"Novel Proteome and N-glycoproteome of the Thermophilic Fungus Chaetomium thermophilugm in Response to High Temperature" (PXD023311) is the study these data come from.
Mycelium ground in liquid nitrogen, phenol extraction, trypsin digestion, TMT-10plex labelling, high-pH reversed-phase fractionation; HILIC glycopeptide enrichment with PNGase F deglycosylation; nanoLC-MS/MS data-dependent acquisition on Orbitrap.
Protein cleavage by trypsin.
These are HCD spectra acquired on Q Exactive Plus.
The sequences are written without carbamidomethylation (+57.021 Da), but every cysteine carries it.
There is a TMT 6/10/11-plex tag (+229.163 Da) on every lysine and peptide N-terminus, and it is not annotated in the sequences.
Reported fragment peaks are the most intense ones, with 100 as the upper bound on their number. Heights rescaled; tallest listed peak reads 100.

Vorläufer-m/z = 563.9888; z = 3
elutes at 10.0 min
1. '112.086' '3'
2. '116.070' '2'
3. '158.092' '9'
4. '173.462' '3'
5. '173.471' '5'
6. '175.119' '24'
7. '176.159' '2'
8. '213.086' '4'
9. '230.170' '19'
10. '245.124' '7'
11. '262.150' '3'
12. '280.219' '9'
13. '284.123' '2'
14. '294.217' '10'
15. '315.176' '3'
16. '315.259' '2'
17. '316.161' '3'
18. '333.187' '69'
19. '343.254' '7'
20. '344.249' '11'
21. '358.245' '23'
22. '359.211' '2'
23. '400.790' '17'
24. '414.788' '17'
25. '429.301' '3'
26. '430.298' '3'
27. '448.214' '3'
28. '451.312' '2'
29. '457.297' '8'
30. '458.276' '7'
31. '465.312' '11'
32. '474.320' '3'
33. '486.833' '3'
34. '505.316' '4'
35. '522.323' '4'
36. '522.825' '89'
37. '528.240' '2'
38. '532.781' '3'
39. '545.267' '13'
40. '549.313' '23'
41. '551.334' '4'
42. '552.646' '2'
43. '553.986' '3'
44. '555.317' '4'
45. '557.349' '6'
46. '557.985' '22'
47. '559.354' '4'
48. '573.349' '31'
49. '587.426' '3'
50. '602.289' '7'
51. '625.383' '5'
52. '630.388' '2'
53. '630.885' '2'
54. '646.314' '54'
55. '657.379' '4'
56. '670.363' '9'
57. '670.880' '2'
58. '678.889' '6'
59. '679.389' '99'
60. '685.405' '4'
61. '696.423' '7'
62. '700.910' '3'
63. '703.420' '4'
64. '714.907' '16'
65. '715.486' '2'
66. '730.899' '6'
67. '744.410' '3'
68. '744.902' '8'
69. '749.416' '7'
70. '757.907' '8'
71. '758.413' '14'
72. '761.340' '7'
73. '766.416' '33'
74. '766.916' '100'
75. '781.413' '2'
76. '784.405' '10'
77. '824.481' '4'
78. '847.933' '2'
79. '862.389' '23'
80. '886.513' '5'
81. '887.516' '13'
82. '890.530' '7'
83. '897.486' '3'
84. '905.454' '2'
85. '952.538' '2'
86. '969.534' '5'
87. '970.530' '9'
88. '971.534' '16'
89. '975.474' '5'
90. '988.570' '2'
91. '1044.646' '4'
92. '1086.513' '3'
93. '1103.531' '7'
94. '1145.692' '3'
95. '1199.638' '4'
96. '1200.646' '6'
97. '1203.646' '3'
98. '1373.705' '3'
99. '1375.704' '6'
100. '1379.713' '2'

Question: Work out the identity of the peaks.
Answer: 175.119 (y1), 262.150 (y2), 333.187 (y3), 448.214 (y4), 545.267 (y5), 646.314 (y6), 761.340 (y7), 862.389 (y8), 975.474 (y9), 1103.531 (y10), 587.426 (b1), 294.217 (b1^2), 715.486 (b2), 358.245 (b2^2), 414.788 (b3^2), 465.312 (b4^2), 1044.646 (b5), 522.825 (b5^2), 1145.692 (b6), 573.349 (b6^2), 679.389 (b8^2), 714.907 (b9^2), 158.092 (y1-17), 245.124 (y2-17), 315.176 (y3-18), 316.161 (y3-17), 528.240 (y5-17), 1086.513 (y10-17), 670.880 (b8-17^2), 749.416 (b10-18^2), 557.985 (precursor-18^3), 213.086 (internal PD), 284.123 (internal PDA), 112.086 (immonium R-17), 230.170 (whole tag)

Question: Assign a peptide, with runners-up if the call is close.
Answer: KQITDTPDASR
Estimated confidence: secure, 99%
Alternatives: none close